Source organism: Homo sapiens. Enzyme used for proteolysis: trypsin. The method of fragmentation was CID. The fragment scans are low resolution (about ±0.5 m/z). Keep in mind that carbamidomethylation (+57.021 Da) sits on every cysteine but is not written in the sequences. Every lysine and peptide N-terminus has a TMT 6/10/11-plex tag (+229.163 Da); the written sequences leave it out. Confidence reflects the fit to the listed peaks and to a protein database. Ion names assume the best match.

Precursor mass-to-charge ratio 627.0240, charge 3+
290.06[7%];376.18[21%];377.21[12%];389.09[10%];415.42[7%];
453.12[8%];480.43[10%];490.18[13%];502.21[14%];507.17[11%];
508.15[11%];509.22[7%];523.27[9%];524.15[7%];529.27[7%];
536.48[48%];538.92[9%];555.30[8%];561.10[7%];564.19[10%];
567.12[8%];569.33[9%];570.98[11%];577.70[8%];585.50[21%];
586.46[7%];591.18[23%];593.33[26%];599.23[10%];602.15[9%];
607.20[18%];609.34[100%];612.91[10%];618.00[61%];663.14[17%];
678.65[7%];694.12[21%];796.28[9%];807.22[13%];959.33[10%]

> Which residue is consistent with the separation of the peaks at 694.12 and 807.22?
The gap equals 113.10 and corresponds to leucine or isoleucine (L/I), which has a residue mass of 113.08.

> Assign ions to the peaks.
y2 290.06, y3 389.09, b7^2 480.43, b3 529.27, b8^2 or y4 536.48, b9^2 593.33, y5 607.20, y6 694.12, y7 807.22, b7 959.33

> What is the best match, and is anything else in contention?
- VSLMGLEILSAFVDR: 99%

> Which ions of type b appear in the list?
b3, b7 and b9.